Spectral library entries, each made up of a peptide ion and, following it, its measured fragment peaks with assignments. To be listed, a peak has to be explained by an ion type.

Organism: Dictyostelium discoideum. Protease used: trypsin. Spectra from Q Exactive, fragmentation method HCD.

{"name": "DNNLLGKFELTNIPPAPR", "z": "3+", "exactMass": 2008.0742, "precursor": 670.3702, "peakList": [[186.125, 450, "internal-GK"], [200.140, 297, "internal-NL-CO"], [216.099, 390, "internal-TN"], [228.136, 267, "internal-NL"], [230.078, 1597, "b2+"], [255.146, 537, "y2-NH3+"], [266.151, 354, "internal-PPA"], [269.162, 1920, "y5++"], [272.172, 505, "y2+"], [327.095, 327, "b3-NH3+"], [343.209, 260, "y3+"], [344.122, 1407, "b3+"], [429.209, 360, "a4+"], [440.263, 2228, "y4+"], [457.206, 1170, "b4+"], [520.291, 741, "y5-NH3+"], [537.316, 10000, "y5+"], [570.291, 366, "b5+"], [650.401, 701, "y6+"], [764.447, 772, "y7+"], [865.492, 618, "y8+"], [902.484, 244, "b8+"], [1031.529, 444, "b9+"], [1107.615, 284, "y10+"], [1254.686, 248, "y11+"], [1359.702, 285, "b12+"], [1360.697, 306, "b12+ isotope"]]}
Posterior probability: 0.99

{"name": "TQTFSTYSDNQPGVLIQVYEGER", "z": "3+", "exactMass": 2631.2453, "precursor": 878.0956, "peakList": [[230.079, 488, "internal-DN"], [230.114, 3774, "b2+"], [242.152, 447, "internal-IQ"], [254.151, 3298, "internal-PGV"], [313.151, 922, "b3-H2O+"], [317.110, 564, "internal-SDN"], [331.162, 1038, "b3+"], [361.185, 3188, "y3+"], [367.235, 1761, "internal-PGVL"], [431.707, 583, "y7-H2O++"], [460.221, 679, "b4-H2O+"], [490.226, 652, "y4+"], [648.300, 668, "b6-H2O+"], [653.291, 6133, "y5+"], [680.367, 1051, "y12++"], [680.873, 1064, "y12++ isotope"], [752.363, 5918, "y6+"], [811.367, 1876, "b7-H2O+"], [880.419, 9775, "y7+"], [993.502, 6655, "y8+"], [1106.589, 7002, "y9+"], [1205.664, 744, "y10+"], [1262.692, 2098, "y11+"], [1273.536, 980, "b11+"], [1359.734, 10000, "y12+"]]}
Posterior probability: 0.99